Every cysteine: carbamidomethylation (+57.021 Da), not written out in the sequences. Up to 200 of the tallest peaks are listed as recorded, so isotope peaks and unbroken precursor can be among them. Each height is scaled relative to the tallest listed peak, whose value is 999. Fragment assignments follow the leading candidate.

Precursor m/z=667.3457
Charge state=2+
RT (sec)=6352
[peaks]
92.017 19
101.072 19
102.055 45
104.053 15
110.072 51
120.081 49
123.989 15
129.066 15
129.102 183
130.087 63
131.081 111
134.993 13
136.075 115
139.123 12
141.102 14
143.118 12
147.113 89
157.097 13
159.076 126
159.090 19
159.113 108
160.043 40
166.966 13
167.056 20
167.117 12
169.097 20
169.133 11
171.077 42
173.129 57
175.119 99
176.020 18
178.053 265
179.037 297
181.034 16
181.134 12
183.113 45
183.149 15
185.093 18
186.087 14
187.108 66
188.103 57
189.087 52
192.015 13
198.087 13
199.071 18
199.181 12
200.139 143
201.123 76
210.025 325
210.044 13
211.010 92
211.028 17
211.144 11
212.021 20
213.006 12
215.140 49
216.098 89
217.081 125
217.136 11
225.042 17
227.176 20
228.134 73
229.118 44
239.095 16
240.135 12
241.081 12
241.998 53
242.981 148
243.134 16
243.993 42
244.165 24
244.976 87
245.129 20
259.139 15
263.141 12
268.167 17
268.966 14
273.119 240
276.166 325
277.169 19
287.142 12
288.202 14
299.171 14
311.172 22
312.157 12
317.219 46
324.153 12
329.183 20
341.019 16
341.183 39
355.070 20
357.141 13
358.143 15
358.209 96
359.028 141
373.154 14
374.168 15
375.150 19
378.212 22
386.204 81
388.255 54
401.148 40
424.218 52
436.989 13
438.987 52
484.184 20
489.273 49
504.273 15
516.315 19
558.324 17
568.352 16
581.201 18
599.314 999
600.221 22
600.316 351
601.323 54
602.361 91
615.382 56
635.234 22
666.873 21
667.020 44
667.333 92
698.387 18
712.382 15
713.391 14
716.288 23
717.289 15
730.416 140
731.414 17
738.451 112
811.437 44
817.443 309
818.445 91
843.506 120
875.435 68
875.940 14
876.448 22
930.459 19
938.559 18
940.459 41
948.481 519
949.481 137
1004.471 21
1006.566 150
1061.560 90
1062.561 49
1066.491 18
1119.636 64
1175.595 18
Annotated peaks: 948.48 y9 | 817.44 y8 | 273.12 b3 | 129.10 y1-H2O | 730.42 y7 | 949.48 y9 13C | 159.08 b2 | 131.08 a2 | 358.21 a4 | 818.45 y8 13C | 1061.56 y10 | 147.11 y1 | 386.20 b4 | 130.09 y1-NH3 | 615.38 y6 | 388.26 y4 | 1062.56 y10 13C | 317.22 y3 | 516.32 y5 | 101.07 imm. Q | 731.41 y7 13C | 104.05 imm. M | 299.17 ANI internal
Best match: SANIMSDVQAGLK
Match probability: 99%
Modified residues: none
Backbone bonds with an ion: 10 of 12

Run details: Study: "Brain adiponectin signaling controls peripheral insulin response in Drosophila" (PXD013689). The sample originates from Drosophila melanogaster. Enzyme used for proteolysis: trypsin. Instrument of acquisition: Q Exactive.